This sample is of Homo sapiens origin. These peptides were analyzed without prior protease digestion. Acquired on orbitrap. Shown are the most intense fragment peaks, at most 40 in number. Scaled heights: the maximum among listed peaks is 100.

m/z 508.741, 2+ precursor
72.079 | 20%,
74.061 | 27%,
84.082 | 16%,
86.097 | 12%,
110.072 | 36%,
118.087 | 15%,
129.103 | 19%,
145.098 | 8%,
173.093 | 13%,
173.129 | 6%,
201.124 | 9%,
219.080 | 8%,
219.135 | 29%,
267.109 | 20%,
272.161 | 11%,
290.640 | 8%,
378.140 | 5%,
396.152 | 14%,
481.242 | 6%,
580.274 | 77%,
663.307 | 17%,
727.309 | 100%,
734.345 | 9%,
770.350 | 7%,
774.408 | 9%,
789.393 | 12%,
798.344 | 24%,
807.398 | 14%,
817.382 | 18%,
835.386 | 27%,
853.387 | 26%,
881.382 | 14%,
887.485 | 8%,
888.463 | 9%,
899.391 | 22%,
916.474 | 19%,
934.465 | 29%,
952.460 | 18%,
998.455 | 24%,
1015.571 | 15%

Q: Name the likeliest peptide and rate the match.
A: HEEIAM[+15.9949]ATV
Probability: 99%

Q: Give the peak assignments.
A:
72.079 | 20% [none],
74.061 | 27% [Imm-T],
84.082 | 16% [none],
86.097 | 12% [Imm-L/I],
110.072 | 36% [Imm-H],
118.087 | 15% [y(1)],
129.103 | 19% [none],
145.098 | 8% [int. AT-CO],
173.093 | 13% [int. AT],
173.129 | 6% [none],
201.124 | 9% [y(2)-H2O],
219.080 | 8% [int. AM[+15.9949]],
219.135 | 29% [y(2)],
267.109 | 20% [b(2)],
272.161 | 11% [y(3)-H2O],
290.640 | 8% [b(5)^2],
378.140 | 5% [b(3)-H2O],
396.152 | 14% [b(3)],
481.242 | 6% [none],
580.274 | 77% [b(5)],
663.307 | 17% [b(6)-CH4SO],
727.309 | 100% [b(6)],
734.345 | 9% [b(7)-CH4SO],
770.350 | 7% [a(7)],
774.408 | 9% [none],
789.393 | 12% [none],
798.344 | 24% [b(7)],
807.398 | 14% [none],
817.382 | 18% [none],
835.386 | 27% [none],
853.387 | 26% [none],
881.382 | 14% [b(8)-H2O],
887.485 | 8% [none],
888.463 | 9% [none],
899.391 | 22% [b(8)],
916.474 | 19% [none],
934.465 | 29% [none],
952.460 | 18% [none],
998.455 | 24% [none],
1015.571 | 15% [none]

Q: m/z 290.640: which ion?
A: The ion b(5)^2 gives the peak at m/z 290.640; it corresponds to the first 5 residues (HEEIA), charge 2+.